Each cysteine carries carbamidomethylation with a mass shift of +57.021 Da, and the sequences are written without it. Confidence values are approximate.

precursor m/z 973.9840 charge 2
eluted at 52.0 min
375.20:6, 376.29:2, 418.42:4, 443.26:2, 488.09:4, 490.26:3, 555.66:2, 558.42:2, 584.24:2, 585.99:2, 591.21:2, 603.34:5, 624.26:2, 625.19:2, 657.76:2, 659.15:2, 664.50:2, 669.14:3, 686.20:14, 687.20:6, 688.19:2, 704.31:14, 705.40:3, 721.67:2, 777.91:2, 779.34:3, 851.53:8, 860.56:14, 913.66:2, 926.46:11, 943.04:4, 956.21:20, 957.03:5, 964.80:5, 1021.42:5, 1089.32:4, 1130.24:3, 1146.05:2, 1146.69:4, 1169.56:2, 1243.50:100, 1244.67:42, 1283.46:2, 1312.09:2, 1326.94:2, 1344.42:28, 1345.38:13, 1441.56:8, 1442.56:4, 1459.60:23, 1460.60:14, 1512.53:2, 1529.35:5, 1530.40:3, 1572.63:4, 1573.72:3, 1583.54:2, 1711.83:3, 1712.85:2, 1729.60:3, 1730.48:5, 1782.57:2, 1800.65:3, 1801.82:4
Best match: INFLDTPGYFDFVAEAK [0.99]
Monoisotopic mass: 1945.9462 Da
Mass error: +3.7 ppm
Share of listed intensity explained: 72%
Cleavages seen: 11 of 16
Species: Anaerotignum neopropionicum
Peak identities:
375.20:6 <b3>, 376.29:2 <b3 13C>, 418.42:4 <?>, 443.26:2 <?>, 488.09:4 <b4>, 490.26:3 <?>, 555.66:2 <?>, 558.42:2 <?>, 584.24:2 <?>, 585.99:2 <?>, 591.21:2 <?>, 603.34:5 <b5>, 624.26:2 <?>, 625.19:2 <?>, 657.76:2 <?>, 659.15:2 <?>, 664.50:2 <?>, 669.14:3 <?>, 686.20:14 <b6-H2O>, 687.20:6 <?>, 688.19:2 <?>, 704.31:14 <b6>, 705.40:3 <b6 13C>, 721.67:2 <?>, 777.91:2 <?>, 779.34:3 <y7>, 851.53:8 <y15-H2O²⁺>, 860.56:14 <y15²⁺>, 913.66:2 <?>, 926.46:11 <y8>, 943.04:4 <?>, 956.21:20 <?>, 957.03:5 <?>, 964.80:5 <?>, 1021.42:5 <b9>, 1089.32:4 <y9>, 1130.24:3 <?>, 1146.05:2 <?>, 1146.69:4 <?>, 1169.56:2 <?>, 1243.50:100 <y11>, 1244.67:42 <y11 13C>, 1283.46:2 <b11>, 1312.09:2 <?>, 1326.94:2 <?>, 1344.42:28 <y12>, 1345.38:13 <y12 13C>, 1441.56:8 <y13-H2O>, 1442.56:4 <?>, 1459.60:23 <y13>, 1460.60:14 <y13 13C>, 1512.53:2 <?>, 1529.35:5 <?>, 1530.40:3 <?>, 1572.63:4 <?>, 1573.72:3 <?>, 1583.54:2 <?>, 1711.83:3 <b15-H2O>, 1712.85:2 <?>, 1729.60:3 <b15>, 1730.48:5 <?>, 1782.57:2 <?>, 1800.65:3 <b16>, 1801.82:4 <?>

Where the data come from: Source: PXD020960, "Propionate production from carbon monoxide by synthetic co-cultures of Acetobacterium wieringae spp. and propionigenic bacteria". Species listed for the study: Acetobacterium wieringae and Anaerotignum neopropionicum DSM 3847. The sample: strain: Acetobacterium wieringae strain JM + Anaerotignum neopropionicum DSM 3847; material: cell pellet; treatment: carbon monoxide with 20 mM acetate; medium: basal medium with 1 mM formate, 0.1 g/L yeast extract, 20 mM acetate, CO/N2/CO2 (50:30:20) headspace; time: day 15; extract: SDS lysate, in-gel trypsin digest; fraction: gel slice 1. Digest: trypsin. Tandem mass spectra were obtained on LTQ Orbitrap by means of CID fragmentation. Expect fragment mass errors of up to 0.5 m/z.